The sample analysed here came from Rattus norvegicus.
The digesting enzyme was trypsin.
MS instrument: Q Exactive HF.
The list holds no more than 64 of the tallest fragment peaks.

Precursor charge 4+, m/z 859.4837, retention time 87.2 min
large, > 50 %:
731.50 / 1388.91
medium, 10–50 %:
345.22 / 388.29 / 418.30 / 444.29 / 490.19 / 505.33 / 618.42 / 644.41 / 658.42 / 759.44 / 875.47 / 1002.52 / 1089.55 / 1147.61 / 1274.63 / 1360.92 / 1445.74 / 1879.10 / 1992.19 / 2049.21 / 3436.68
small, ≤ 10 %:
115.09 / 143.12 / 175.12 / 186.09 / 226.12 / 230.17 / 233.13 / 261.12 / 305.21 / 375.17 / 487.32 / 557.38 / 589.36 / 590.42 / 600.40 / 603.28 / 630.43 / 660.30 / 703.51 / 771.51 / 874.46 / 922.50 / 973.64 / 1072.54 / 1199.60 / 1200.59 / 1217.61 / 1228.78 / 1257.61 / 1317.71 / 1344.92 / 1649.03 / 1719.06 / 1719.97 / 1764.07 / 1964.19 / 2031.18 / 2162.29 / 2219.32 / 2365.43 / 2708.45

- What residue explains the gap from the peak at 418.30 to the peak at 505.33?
  Spacing 87.03 -> serine (S), residue mass 87.03.

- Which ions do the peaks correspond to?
  y1	175.12
internal GQ	186.09
internal PQ	226.12
internal PY-CO	233.13
internal PY	261.12
whole tag	305.21
y3	345.22
internal PYN	375.17
b1	418.30
y4	444.29
b2-H2O	487.32
internal PYND	490.19
b2	505.33
y5	557.38
a3	590.42
b3-H2O	600.40
internal PYNDI	603.28
b3	618.42
y6	644.41
internal PQK[TMTpro]	658.42
internal PYNDIG	660.30
a4	703.51
b4	731.50
y7	759.44
internal LPQK[TMTpro]	771.51
y8	874.46
y9	1002.52
y10	1089.55
y11-H2O	1199.60
y11-NH3	1200.59
y11	1217.61
y12-NH3	1257.61
y12	1274.63
a7	1360.92
b7	1388.91
b9	1649.03
b13-NH3	2031.18

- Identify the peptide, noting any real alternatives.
  [TMTpro]-ISILPQK[TMTpro]PYNDIGIGQSQDDSIVGLR
Confidence: 0.99

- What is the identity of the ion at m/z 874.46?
  Ion y8 is the peak at m/z 874.46: the last 8 residues (DDSIVGLR), charge 1+.

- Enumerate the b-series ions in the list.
  b1, b2, b3, b4, b7 and b9.

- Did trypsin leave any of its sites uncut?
  None.